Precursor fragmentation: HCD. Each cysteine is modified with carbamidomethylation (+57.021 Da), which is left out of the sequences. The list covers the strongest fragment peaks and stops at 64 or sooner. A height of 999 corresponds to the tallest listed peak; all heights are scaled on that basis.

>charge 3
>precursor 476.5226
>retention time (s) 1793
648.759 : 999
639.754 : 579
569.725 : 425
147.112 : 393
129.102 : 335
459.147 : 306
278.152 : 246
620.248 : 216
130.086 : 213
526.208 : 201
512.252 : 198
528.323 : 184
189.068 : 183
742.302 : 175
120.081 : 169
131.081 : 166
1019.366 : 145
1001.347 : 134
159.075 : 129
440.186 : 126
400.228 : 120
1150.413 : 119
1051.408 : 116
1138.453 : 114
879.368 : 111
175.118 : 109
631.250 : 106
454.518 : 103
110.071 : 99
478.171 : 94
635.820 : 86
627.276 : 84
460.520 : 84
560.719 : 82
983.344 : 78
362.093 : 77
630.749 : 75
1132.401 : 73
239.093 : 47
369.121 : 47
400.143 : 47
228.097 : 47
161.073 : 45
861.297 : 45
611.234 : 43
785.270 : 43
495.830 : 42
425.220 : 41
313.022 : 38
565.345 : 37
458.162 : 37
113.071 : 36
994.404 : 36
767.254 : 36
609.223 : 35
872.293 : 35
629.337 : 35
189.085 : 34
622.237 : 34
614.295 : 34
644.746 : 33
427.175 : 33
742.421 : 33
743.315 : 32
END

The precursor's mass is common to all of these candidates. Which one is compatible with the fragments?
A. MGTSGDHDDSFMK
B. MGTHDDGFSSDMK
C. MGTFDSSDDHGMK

A, which is MGTSGDHDDSFMK. Looking at matched b and y ions, we get 16 for A, 9 for B and 8 for C.

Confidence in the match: 99%
Peaks accounted for:
| m/z | ion |
|---|---|
| 110.071 | immonium H |
| 120.081 | immonium F |
| 129.102 | y1-18 |
| 130.086 | y1-17 |
| 131.081 | int(GT-28) |
| 147.112 | y1 |
| 159.075 | int(GT) |
| 161.073 | a2 |
| 189.068 | b2 |
| 189.085 | int(TS) |
| 278.152 | y2 |
| 425.220 | y3 |
| 440.186 | y7^2 |
| 512.252 | y4 |
| 526.208 | y9^2 |
| 560.719 | y10-18^2 |
| 569.725 | y10^2 |
| 620.248 | y11^2 |
| 627.276 | y5 |
| 639.754 | y12-18^2 |
| 648.759 | y12^2 |
| 742.302 | y6 |
| 879.368 | y7 |
| 1051.408 | y9 |
| 1132.401 | b11-18 |
| 1138.453 | y10 |
| 1150.413 | b11 |